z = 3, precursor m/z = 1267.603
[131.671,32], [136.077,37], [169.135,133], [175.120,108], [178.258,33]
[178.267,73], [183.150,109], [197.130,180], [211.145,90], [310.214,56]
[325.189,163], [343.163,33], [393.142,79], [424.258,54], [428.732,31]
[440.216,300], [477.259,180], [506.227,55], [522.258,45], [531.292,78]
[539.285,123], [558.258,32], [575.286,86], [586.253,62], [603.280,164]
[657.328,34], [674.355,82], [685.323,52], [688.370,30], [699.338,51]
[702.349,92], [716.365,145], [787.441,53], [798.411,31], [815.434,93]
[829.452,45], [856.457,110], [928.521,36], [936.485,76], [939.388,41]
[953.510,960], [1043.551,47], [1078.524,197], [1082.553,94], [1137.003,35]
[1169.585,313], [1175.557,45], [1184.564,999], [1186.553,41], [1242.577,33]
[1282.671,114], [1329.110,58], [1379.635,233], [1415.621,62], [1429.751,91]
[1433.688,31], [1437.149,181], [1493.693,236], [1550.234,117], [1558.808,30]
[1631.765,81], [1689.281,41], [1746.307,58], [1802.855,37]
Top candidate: VPLNDYIIDTSSDPDRDYYEFLSEPPVEQVER (confidence 0.99)
Monoisotopic mass: 3799.7741 Da | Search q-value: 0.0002 | Protein match: Outer membrane protein, OmpA family (RHE_CH02417, Q2K7J1) | Location: 565-596
Identified fragments: 1184.564 (y19++); 953.510 (y8); 1169.585 (y10); 440.216 (internal-PLND); 1493.693 (y25++); 1379.635 (y23++); 1078.524 (y17++); 1437.149 (y24++); 197.130 (b2); 477.259 (y8++); 603.280 (internal-PLNDY); 325.189 (internal-PLN); 716.365 (internal-PLNDYI); 169.135 (a2); 539.285 (b5); 1550.234 (y26++); 1282.671 (y11); 856.457 (y7); 183.150 (internal-PL-CO); 175.120 (y1); 1082.553 (y9); 815.434 (b7); 702.349 (b6); 1429.751 (y12); 211.145 (internal-PL); 674.355 (a6); 1631.765 (y27++); 393.142 (internal-NDY); 531.292 (y4); 936.485 (y8-NH3); 1329.110 (y22++); 1746.307 (y29++); 310.214 (b3); 506.227 (internal-LNDY); 424.258 (b4); 787.441 (a7); 685.323 (b6-NH3); 1043.551 (b9); 522.258 (b5-NH3); 1175.557 (y19-H2O++); 1689.281 (y28++); 1802.855 (y30++); 136.077 (imm. Y); 928.521 (b8); 343.163 (internal-LND); 798.411 (b7-NH3); 428.732 (y7++); 1433.688 (b13)

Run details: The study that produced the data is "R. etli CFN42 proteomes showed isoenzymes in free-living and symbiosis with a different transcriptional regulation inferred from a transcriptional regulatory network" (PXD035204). Source species: Rhizobium etli CFN 42. Sample conditions: strain: CFN42; material: bacteroids from root nodules; setting: symbiosis with Phaseolus vulgaris; time: 18 days post-inoculation. enzyme=trypsin. Fragmentation by HCD; spectra measured on LTQ.